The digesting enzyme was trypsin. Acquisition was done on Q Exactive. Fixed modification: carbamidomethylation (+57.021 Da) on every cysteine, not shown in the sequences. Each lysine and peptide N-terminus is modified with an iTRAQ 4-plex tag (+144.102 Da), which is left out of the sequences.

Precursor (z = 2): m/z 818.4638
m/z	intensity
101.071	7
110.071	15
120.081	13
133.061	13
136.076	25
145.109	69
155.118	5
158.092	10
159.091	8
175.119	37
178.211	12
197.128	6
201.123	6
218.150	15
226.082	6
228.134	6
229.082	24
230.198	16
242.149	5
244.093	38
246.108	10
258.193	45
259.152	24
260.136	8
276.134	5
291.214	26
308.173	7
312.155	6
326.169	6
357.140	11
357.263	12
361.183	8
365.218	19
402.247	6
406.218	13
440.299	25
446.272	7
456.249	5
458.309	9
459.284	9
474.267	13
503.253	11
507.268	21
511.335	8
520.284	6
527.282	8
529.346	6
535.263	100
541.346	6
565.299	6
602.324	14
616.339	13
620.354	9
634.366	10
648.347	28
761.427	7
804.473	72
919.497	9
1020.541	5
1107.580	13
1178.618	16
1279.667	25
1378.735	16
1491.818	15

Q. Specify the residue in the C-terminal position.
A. It is arginine (R).

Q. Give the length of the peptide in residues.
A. A total of 15 residues.

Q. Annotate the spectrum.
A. 120.081 = immonium F, 145.109 = cleaved tag, 158.092 = y1-NH3, 175.119 = y1, 228.134 = int(GIG), 230.198 = a1, 258.193 = b1, 276.134 = int(GFA), 357.263 = b2, 440.299 = b3-H2O, 458.309 = b3, 511.335 = b4-H2O, 529.346 = b4, 634.366 = y6, 804.473 = y8, 919.497 = y9, 1020.541 = y10, 1107.580 = y11, 1178.618 = y12, 1279.667 = y13, 1378.735 = y14

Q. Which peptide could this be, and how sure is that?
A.
1. LVTASTDGIGFAIAR 0.99

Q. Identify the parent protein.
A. Dehydrogenase/reductase SDR family member 4 (Dhrs4, Q99LB2), residues 37 to 51.

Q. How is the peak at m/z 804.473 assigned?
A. The peak at m/z 804.473 belongs to y8, i.e. the last 8 residues (GIGFAIAR), charge 1+.

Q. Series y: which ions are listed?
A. y1, y6, y8, y9, y10, y11, y12, y13 and y14.